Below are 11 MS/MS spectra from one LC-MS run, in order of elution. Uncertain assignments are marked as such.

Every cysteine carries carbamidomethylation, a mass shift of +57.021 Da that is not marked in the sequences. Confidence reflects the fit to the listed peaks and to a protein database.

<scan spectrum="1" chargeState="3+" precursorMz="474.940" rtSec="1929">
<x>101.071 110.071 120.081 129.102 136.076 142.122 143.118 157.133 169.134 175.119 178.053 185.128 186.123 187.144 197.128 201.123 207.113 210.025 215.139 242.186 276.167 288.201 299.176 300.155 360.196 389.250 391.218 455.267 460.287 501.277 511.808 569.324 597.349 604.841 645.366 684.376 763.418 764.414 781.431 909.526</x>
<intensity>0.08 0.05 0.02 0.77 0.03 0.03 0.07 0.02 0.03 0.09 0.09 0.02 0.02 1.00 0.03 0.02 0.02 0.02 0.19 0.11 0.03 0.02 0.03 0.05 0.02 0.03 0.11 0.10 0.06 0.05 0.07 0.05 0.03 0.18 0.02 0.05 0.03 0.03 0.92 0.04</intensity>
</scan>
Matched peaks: 175.119 -> y1 +R, 288.201 -> y2 +L, 389.250 -> y3 +T, 460.287 -> y4 +A, 597.349 -> y5 +H, 299.176 -> y5++, 684.376 -> y6 +S, 781.431 -> y7 +P, 391.218 -> y7++, 909.526 -> y8 +K, 455.267 -> y8++, 511.808 -> y9++ +L, 569.324 -> y10++ +D, 604.841 -> y11++ +A, 215.139 -> b2 +TL, 186.123 -> y3-H2O++, 763.418 -> y7-H2O, 197.128 -> b2-H2O, 187.144 -> a2, 157.133 -> internal-LA-CO, 185.128 -> internal-LA, 242.186 -> internal-LK, 300.155 -> internal-LAD, 110.071 -> Imm-H
First choice: TLADLKPSHATLR
Confidence: firm
Could also be: none
Share of listed intensity explained: 71%
From protein: L-lactate dehydrogenase (RAM_10735, A0A9R0NU08)

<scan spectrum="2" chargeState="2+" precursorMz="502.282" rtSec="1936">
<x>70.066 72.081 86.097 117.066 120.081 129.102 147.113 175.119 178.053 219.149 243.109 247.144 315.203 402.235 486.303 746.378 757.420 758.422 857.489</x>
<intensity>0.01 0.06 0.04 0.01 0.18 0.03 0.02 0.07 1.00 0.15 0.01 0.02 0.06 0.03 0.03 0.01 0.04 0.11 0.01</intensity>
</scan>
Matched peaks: 147.113 -> y1 +K, 315.203 -> y3 +PA, 402.235 -> y4 +S, 757.420 -> y8, 247.144 -> b2 +FV, 129.102 -> y1-H2O, 219.149 -> a2, 243.109 -> internal-GNA, 70.066 -> Imm-P, 72.081 -> Imm-V, 86.097 -> Imm-L/I, 120.081 -> Imm-F
First choice: FVGNALSPAK
Confidence: good
Could also be: none
Share of listed intensity explained: 34%
From protein: Transcription termination/antitermination protein NusA (nusA, A0A9R0P2C2)

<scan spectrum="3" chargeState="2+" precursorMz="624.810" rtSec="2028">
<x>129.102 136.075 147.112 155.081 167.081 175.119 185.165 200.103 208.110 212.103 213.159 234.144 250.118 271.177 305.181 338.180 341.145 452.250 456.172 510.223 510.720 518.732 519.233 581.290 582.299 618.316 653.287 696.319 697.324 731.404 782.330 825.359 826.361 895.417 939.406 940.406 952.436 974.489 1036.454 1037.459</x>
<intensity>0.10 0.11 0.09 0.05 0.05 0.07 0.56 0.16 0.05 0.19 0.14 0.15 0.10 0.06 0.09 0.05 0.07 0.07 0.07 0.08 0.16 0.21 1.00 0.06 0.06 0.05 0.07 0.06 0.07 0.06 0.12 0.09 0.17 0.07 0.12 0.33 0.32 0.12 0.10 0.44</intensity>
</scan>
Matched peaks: 147.112 -> y1 +K, 234.144 -> y2 +S, 305.181 -> y3 +A, 452.250 -> y4 +F, 581.290 -> y5 +E, 696.319 -> y6 +D, 825.359 -> y7 +E, 939.406 -> y8 +N, 1036.454 -> y9 +P, 518.732 -> y9++, 213.159 -> b2 +LV, 129.102 -> y1-H2O, 510.223 -> y9-NH3++, 185.165 -> a2, 341.145 -> internal-PNE, 456.172 -> internal-PNED
First choice: LVPNEDEFASK
Confidence: firm
Could also be: none
Share of listed intensity explained: 34%
From protein: Dihydrolipoyl dehydrogenase (RAM_11050, A0A9R0NU49)

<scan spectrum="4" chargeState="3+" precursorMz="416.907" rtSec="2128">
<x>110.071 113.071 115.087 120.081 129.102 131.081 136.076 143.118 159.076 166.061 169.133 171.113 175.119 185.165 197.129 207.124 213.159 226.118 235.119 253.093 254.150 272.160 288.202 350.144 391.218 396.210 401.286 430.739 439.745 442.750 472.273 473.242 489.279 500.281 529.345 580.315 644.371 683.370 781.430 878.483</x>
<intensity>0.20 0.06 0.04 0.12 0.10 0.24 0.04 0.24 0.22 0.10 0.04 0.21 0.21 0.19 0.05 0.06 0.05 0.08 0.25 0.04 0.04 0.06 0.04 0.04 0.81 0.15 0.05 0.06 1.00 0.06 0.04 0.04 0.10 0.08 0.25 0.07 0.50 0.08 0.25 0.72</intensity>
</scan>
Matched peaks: 175.119 -> y1 +R, 288.202 -> y2 +L, 401.286 -> y3 +L, 529.345 -> y4 +Q, 644.371 -> y5 +D, 781.430 -> y6 +H, 391.218 -> y6++, 878.483 -> y7 +P, 439.745 -> y7++, 489.279 -> y8++ +V, 159.076 -> b2 +TG, 272.160 -> b3 +I, 430.739 -> y7-H2O++, 254.150 -> b3-H2O, 131.081 -> a2, 143.118 -> internal-GI-CO, 169.133 -> internal-VP-CO, 171.113 -> internal-GI, 185.165 -> internal-IV-CO, 197.129 -> internal-VP, 207.124 -> internal-PH-CO, 213.159 -> internal-IV, 235.119 -> internal-PH, 253.093 -> internal-HD, 350.144 -> internal-PHD, 110.071 -> Imm-H
First choice: TGIVPHDQLLR
Confidence: firm
Could also be: none
Share of listed intensity explained: 85%
From protein: Thioredoxin reductase (RAM_21455, A0A9R0NY33)

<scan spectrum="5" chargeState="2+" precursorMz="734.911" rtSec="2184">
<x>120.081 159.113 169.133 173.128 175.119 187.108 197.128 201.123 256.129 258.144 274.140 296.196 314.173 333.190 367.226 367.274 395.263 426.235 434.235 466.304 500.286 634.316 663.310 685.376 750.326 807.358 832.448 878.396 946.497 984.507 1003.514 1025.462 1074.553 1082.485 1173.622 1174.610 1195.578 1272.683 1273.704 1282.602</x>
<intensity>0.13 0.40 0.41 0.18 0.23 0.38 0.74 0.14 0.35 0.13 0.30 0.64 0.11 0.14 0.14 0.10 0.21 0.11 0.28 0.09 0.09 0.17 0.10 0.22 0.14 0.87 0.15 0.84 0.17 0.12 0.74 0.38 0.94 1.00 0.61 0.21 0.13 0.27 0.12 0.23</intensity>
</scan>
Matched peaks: 175.119 -> y1 +R, 333.190 -> y3 +GT, 634.316 -> y6 +TAE, 832.448 -> y8 +VV, 946.497 -> y9 +N, 1003.514 -> y10 +G, 1074.553 -> y11 +A, 1173.622 -> y12 +V, 1272.683 -> y13 +V, 685.376 -> y14++ +P, 197.128 -> b2 +VP, 296.196 -> b3 +V, 395.263 -> b4 +V, 466.304 -> b5 +A, 169.133 -> a2, 173.128 -> internal-VT-CO, 201.123 -> internal-VT
First choice: VPVVAGNVVTAEGTR
Confidence: firm
Could also be: none
Share of listed intensity explained: 48%
From protein: GMP reductase (guaB1, A0A9R0P5X9)
Another precursor seems to contribute: SVSLGFAGSNDTGTR (2+, m/z 734.85): 187.108 -> b2, 274.140 -> b3, 434.235 -> y4, 663.310 -> y6, 807.358 -> y8, 878.396 -> y9, 1025.462 -> y10, 1082.485 -> y11, 1282.602 -> y13

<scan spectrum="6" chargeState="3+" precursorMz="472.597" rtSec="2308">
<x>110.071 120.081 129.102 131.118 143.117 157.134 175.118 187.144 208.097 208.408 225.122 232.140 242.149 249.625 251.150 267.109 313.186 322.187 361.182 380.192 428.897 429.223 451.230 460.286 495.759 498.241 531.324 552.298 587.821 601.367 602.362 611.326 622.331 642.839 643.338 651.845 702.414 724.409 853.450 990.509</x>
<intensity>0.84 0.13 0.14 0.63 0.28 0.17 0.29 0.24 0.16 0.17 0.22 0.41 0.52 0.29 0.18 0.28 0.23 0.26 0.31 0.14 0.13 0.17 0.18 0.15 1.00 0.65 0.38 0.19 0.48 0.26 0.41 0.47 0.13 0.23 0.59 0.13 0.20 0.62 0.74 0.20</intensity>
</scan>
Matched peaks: 175.118 -> y1 +R, 232.140 -> y2 +G, 361.182 -> y3 +E, 498.241 -> y4 +H, 249.625 -> y4++, 611.326 -> y5 +L, 724.409 -> y6 +L, 853.450 -> y7 +E, 990.509 -> y8 +H, 495.759 -> y8++, 552.298 -> y9++ +L, 587.821 -> y10++ +A, 651.845 -> y11++ +Q, 242.149 -> b2 +LQ, 313.186 -> b3 +A, 642.839 -> y11-H2O++, 643.338 -> y11-NH3++, 225.122 -> b2-NH3, 251.150 -> internal-LH, 267.109 -> internal-HE, 322.187 -> internal-ALH, 380.192 -> internal-LHE, 451.230 -> internal-ALHE, 110.071 -> Imm-H
First choice: LQALHELLHEGR
Confidence: firm
Could also be: none
Share of listed intensity explained: 71%
From protein: Trehalose-6-phosphate synthase (RAM_44490, A0A9R0P710)

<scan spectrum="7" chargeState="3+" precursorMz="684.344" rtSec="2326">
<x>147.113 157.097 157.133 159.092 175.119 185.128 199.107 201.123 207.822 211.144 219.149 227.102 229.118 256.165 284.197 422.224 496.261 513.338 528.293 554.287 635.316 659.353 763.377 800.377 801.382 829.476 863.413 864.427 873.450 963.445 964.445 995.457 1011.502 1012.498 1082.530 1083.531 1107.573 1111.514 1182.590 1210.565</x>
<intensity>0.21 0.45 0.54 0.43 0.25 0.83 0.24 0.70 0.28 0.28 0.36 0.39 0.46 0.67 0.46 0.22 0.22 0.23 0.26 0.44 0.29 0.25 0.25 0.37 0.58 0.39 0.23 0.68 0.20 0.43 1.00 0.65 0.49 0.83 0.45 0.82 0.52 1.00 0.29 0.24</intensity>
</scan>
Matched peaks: 175.119 -> y1 +R, 496.261 -> y4 +PSH, 873.450 -> y7 +TYL, 1107.573 -> y9 +PH, 554.287 -> y9++, 659.353 -> y11++ +PL, 229.118 -> b2 +EV, 201.123 -> a2
First choice: EVVENYPLPHTYLPSHR
Confidence: good
Could also be: none
Share of listed intensity explained: 17%
From protein: Glycosyl transferase (RAM_01205, A0A9R0NQH6)

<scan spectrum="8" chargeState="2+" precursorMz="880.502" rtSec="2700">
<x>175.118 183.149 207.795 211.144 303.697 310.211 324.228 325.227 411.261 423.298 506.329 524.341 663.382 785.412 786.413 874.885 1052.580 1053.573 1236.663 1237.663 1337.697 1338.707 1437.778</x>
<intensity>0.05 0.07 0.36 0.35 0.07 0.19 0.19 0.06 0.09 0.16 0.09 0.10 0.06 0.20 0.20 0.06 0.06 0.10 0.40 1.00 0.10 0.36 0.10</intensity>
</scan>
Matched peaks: 175.118 -> y1 +R, 785.412 -> y7, 1052.580 -> y10 +PAV, 1236.663 -> y12 +PS, 1337.697 -> y13 +T, 211.144 -> b2 +LP, 324.228 -> b3 +L, 423.298 -> b4 +V, 524.341 -> b5 +T, 506.329 -> b5-H2O, 183.149 -> a2, 310.211 -> internal-PLV, 411.261 -> internal-PLVT, 786.413 -> y7 M+1
First choice: LPLVTPSPAVPSPETVR
Confidence: good
Could also be: none
Share of listed intensity explained: 51%
From protein: Pyruvate dehydrogenase (RAM_23065, A0A9R0U9W6)

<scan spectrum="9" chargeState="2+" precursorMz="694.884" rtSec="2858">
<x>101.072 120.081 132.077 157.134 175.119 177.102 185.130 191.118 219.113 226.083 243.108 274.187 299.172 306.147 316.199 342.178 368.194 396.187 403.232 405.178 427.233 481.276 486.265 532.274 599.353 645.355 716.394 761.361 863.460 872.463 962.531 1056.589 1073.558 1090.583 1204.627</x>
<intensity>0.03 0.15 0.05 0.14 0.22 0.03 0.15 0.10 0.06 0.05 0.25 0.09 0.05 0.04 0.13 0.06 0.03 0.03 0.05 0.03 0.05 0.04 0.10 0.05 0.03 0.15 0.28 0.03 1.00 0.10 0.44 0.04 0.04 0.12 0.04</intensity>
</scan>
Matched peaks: 175.119 -> y1 +R, 403.232 -> y3 +LD, 532.274 -> y4 +E, 645.355 -> y5 +L, 716.394 -> y6 +A, 863.460 -> y7 +F, 962.531 -> y8 +V, 1090.583 -> y9 +Q, 1204.627 -> y10 +N, 185.130 -> b2 +LA, 299.172 -> b3 +N, 427.233 -> b4 +Q, 1073.558 -> y9-NH3, 157.134 -> a2, 191.118 -> internal-FA-CO, 219.113 -> internal-FA, 243.108 -> internal-NQ, 342.178 -> internal-NQV, 101.072 -> Imm-Q, 120.081 -> Imm-F
First choice: LANQVFALELDR
Confidence: good
Could also be: none
Share of listed intensity explained: 81%
From protein: Short-chain dehydrogenase (RAM_11005, A0A9R0U7I7)

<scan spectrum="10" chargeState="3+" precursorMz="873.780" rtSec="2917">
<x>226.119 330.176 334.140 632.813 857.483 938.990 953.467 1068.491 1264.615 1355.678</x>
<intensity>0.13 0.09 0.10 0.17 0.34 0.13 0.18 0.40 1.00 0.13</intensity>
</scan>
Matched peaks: 953.467 -> y9, 1068.491 -> y10 +D, 1264.615 -> y12 +PV, 632.813 -> y12++, 857.483 -> b8, 226.119 -> internal-PQ
First choice: ILHPGEPLPQSWPVDGTTGYDALR
Confidence: tentative
Could also be: none

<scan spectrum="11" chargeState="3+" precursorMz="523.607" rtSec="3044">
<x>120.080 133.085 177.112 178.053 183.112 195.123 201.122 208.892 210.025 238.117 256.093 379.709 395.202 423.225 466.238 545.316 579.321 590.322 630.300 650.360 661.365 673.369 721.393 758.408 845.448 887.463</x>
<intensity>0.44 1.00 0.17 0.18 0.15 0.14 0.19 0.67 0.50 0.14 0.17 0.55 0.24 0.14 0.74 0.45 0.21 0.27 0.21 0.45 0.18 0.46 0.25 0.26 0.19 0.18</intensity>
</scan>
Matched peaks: 395.202 -> y3 +YGR, 466.238 -> y4 +A, 579.321 -> y5 +L, 650.360 -> y6 +A, 721.393 -> y7 +A, 201.122 -> b2 +IS, 630.300 -> b7, 183.112 -> b2-H2O, 120.080 -> Imm-F
First choice: ISSAGVDFAAALAYGR
Confidence: good
Could also be: none
Share of listed intensity explained: 34%
From protein: Bifunctional aldehyde dehydrogenase/enoyl-CoA hydratase (RAM_07940, A0A9R0U6Z7)

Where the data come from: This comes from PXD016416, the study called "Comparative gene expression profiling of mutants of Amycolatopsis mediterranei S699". The analysed material came from Amycolatopsis mediterranei S699. Experimental condition: material: cells. Protease for the digest: trypsin. These spectra were measured on Q Exactive.